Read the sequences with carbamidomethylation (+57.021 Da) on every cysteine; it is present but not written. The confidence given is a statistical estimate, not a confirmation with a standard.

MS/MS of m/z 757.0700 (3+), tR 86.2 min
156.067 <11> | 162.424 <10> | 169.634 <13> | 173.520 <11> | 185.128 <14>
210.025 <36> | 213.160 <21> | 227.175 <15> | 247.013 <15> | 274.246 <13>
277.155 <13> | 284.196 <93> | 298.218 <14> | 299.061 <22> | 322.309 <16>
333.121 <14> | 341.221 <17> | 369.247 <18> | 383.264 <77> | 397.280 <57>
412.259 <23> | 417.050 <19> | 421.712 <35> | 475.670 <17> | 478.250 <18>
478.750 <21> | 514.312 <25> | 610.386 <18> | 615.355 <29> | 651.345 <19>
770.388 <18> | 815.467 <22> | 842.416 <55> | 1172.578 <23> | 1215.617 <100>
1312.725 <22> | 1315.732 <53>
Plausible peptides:
- FHGATSIQLVGDDLTVTNPKR, 0.90
Modifications: none
Theoretical neutral mass: 2268.1862 Da
Precursor mass error: +0.8 ppm
Intensity explained: 30%
Bond coverage: 6 of 20
Source protein: Enolase (enol-1, Q27527)
Residues: 308-328
Measured neutral mass: 2268.188 Da
Stretches of unproven order: F1-Q8, G11-L14, T15-V16, N18-R21
Marked peaks: b8^2 421.712, b9^2 478.250, b9^2 iso1 478.750, y4 514.312, y5 615.355, y7 815.467, b8 842.416, y11 1215.617

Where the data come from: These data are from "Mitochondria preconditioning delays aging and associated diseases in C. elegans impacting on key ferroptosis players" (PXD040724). The biological material was derived from Caenorhabditis elegans. Sample conditions: material: whole worms; extract: tryptic digest of worm lysate. Proteins were digested with trypsin. Instrument of acquisition: Q Exactive.